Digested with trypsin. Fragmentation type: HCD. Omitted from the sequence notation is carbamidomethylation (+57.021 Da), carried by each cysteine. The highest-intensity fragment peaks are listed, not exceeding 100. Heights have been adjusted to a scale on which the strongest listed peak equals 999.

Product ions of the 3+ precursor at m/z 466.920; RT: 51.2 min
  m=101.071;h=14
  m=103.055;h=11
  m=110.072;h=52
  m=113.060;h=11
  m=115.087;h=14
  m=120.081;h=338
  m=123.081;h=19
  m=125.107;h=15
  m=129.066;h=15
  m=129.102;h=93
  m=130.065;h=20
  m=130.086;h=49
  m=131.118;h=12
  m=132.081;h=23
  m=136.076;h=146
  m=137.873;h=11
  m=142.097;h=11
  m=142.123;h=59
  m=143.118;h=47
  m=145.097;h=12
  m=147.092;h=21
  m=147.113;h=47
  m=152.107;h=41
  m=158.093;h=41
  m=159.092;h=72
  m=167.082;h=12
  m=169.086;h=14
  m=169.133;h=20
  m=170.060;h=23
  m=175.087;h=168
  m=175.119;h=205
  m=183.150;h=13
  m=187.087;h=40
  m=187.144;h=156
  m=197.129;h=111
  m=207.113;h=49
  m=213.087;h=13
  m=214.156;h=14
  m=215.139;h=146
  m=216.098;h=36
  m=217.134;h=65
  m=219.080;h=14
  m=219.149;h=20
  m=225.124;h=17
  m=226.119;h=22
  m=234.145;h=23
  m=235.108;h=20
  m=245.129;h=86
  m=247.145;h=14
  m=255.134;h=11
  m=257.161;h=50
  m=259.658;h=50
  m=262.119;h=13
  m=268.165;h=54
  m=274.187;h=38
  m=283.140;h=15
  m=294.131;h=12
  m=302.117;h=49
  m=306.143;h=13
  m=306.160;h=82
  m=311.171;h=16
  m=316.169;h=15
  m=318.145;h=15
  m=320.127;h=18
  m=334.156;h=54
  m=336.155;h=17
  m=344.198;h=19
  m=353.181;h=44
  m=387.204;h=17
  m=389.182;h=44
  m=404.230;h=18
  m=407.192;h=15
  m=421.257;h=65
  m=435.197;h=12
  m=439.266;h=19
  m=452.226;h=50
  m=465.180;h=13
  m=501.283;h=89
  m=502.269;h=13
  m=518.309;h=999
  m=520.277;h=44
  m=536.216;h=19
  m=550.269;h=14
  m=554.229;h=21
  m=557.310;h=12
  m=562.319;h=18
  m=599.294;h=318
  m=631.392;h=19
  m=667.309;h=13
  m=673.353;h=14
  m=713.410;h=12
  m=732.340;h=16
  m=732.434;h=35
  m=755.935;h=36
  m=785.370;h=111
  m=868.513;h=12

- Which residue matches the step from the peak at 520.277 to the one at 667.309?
  Subtraction gives 147.032, which matches the residue mass of methionine (M) with oxidation (147.035).

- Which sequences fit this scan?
  LTAYAM(+15.99)TIPFVR - high, 99%

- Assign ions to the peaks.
  175.119 y1 +R, 274.187 y2 +V, 421.257 y3 +F, 518.309 y4 +P, 259.658 y4++, 631.392 y5 +I, 732.434 y6 +T, 215.139 b2 +LT, 520.277 b5 +AYA, 667.309 b6 +M(+15.99), 158.093 y1-NH3, 257.161 y2-NH3, 404.230 y3-NH3, 501.283 y4-NH3, 197.129 b2-H2O, 268.165 b3-H2O, 502.269 b5-H2O, 187.144 a2, 207.113 int AY-CO, 217.134 int PF-CO, 219.080 int AM(+15.99), 219.149 int FV-CO, 235.108 int AY, 245.129 int PF, 247.145 int FV, 302.117 int AM(+15.99)T-H2O, 306.143 int AYA, 318.145 int TAY-H2O, 320.127 int AM(+15.99)T, 336.155 int TAY, 344.198 int PFV, 407.192 int TAYA, 120.081 imm(F), 136.076 imm(Y)